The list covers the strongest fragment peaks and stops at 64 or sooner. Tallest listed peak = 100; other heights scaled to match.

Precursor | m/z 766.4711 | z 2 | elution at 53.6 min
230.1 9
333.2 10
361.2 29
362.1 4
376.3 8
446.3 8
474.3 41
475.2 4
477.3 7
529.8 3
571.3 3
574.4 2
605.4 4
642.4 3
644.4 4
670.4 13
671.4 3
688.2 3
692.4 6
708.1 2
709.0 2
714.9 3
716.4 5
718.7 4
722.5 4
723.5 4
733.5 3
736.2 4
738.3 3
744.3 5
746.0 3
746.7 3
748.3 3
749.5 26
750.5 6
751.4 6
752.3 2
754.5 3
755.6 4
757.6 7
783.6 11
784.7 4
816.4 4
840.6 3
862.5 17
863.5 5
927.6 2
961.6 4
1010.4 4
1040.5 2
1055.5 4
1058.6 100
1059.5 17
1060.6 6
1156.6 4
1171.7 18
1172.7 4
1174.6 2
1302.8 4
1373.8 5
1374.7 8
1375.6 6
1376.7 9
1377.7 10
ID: [+229.1629]-MLPVLGSQTK[+229.1629]
Confidence in the match: 99%
Also possible: -
PTMs: a TMT 6/10/11-plex tag on the N-terminus and a TMT 6/10/11-plex tag on K10
Chemical formula: C63[13C]8H124N14[15N]2O18S
Calculated monoisotopic mass: 1530.9209 Da
Bond coverage: 9 of 9
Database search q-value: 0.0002
Protein: Dual specificity protein phosphatase 12 (Dusp12, Q9D0T2)
Annotated peaks:
230.1 9 unassigned
333.2 10 a1+
361.2 29 b1+
362.1 4 b1+ M+1
376.3 8 y1+
446.3 8 a2+
474.3 41 b2+
475.2 4 b2+ M+1
477.3 7 y2+
529.8 3 y8++
571.3 3 b3+
574.4 2 unassigned
605.4 4 y3+
642.4 3 a4+
644.4 4 unassigned
670.4 13 b4+
671.4 3 b4+ M+1
688.2 3 unassigned
692.4 6 y4+
708.1 2 unassigned
709.0 2 unassigned
714.9 3 unassigned
716.4 5 unassigned
718.7 4 unassigned
722.5 4 unassigned
723.5 4 unassigned
733.5 3 unassigned
736.2 4 unassigned
738.3 3 unassigned
744.3 5 unassigned
746.0 3 unassigned
746.7 3 unassigned
748.3 3 unassigned
749.5 26 y5+
750.5 6 y5+ M+1
751.4 6 unassigned
752.3 2 unassigned
754.5 3 unassigned
755.6 4 unassigned
757.6 7 precursor-H2O++
783.6 11 b5+
784.7 4 b5+ M+1
816.4 4 unassigned
840.6 3 b6+
862.5 17 y6+
863.5 5 y6+ M+1
927.6 2 b7+
961.6 4 y7+
1010.4 4 unassigned
1040.5 2 y8-H2O+
1055.5 4 b8+
1058.6 100 y8+
1059.5 17 y8+ M+1
1060.6 6 unassigned
1156.6 4 b9+
1171.7 18 y9+
1172.7 4 y9+ M+1
1174.6 2 unassigned
1302.8 4 unassigned
1373.8 5 unassigned
1374.7 8 unassigned
1375.6 6 unassigned
1376.7 9 unassigned
1377.7 10 unassigned

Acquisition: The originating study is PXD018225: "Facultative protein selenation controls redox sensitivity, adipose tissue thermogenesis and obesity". In terms of species, the sample is from Mus musculus. Digest: trypsin. The mass spectrometer used was LTQ Orbitrap Velos, with CID as the fragmentation method. Fragment masses are of low resolution, good to about 0.5 m/z.